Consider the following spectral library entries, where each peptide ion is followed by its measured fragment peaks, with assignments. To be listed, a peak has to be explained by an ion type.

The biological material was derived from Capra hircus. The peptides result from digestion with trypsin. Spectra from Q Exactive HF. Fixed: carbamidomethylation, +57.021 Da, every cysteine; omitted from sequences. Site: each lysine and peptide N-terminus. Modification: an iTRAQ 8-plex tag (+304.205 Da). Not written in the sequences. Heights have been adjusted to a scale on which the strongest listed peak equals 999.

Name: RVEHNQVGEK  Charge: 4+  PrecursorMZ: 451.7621
101.071 356 Q immonium
102.055 119 E immonium
110.071 630 H immonium
112.087 46 R-NH3 immonium
231.158 88 b(1)^2+
276.167 56 b(4)^3+
305.210 61 cleaved tag
314.179 596 b(5)^3+
345.215 512 b(3)^2+
356.866 190 b(6)^3+
413.743 999 b(4)^2+
462.253 97 b(5)-NH3^2+
470.765 821 b(5)^2+
526.280 127 b(6)-NH3^2+
534.794 240 b(6)^2+
637.383 282 y(3)
672.392 80 b(3)-NH3
689.421 152 b(3)
Estimated probability: 0.98

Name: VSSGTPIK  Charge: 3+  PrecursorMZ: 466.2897
305.208 308 cleaved tag
331.229 152 y(3)^2+
376.288 90 a(1)
404.277 609 b(1)
451.314 999 y(1)
463.313 45 a(2)
473.298 164 b(2)-H2O
491.307 175 b(2)
550.342 50 a(3)
560.330 98 b(3)-H2O
564.398 343 y(2)
578.341 103 b(3)
617.353 97 b(4)-H2O
635.362 245 b(4)
661.451 173 y(3)
708.412 81 a(5)
718.396 132 b(5)-H2O
736.413 78 b(5)
Estimated probability: 0.99

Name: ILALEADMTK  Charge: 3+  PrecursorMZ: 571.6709
102.055 327 E immonium
104.053 381 M immonium
157.133 110 int. LA-CO
185.129 126 int. LA
314.170 48 int. ALE
390.300 154 a(1)
418.293 815 b(1)
451.314 463 y(1)
503.381 64 a(2)
531.377 720 b(2)
534.350 70 y(2)-H2O
552.361 372 y(2)
574.419 41 a(3)
602.413 999 b(3)
683.404 114 y(3)
687.503 30 a(4)
715.500 293 b(4)
798.433 86 y(4)
844.537 140 b(5)
1030.600 85 b(7)
Estimated probability: 0.99